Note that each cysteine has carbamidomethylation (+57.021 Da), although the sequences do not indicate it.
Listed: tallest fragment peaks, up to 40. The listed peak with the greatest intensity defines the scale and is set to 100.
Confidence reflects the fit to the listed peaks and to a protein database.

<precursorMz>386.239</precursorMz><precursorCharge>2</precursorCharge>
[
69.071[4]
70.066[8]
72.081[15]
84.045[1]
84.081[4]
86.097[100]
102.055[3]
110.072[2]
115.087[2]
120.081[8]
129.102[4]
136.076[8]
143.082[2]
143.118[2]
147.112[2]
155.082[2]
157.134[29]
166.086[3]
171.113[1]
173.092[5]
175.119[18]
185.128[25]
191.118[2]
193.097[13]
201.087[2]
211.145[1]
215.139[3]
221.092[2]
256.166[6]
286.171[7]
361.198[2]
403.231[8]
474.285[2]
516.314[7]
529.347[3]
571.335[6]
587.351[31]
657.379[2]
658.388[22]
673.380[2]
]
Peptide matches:
1. IAAILDR: high, 95%
Modifications: none | Chemical formula: C34H62N10O10 | Theoretical neutral mass: 770.4650 Da | Share of listed intensity explained: 67% | Cleavages seen: 5 of 6 | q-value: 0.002 | Observed mass: 770.463 Da
Ion assignments: [(86.097, "imm L/I"), (115.087, "int(AA-28)"), (143.082, "int(AA)"), (157.134, "a2"), (175.119, "y1"), (185.128, "b2"), (256.166, "b3"), (403.231, "y3"), (516.314, "y4"), (587.351, "y5"), (658.388, "y6")]

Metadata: Species: Methylocystis hydrogenophila. Recorded for this sample: strain: SC2; material: cells. Peptides were produced with trypsin as the protease. The experiment used Q Exactive as its mass spectrometer.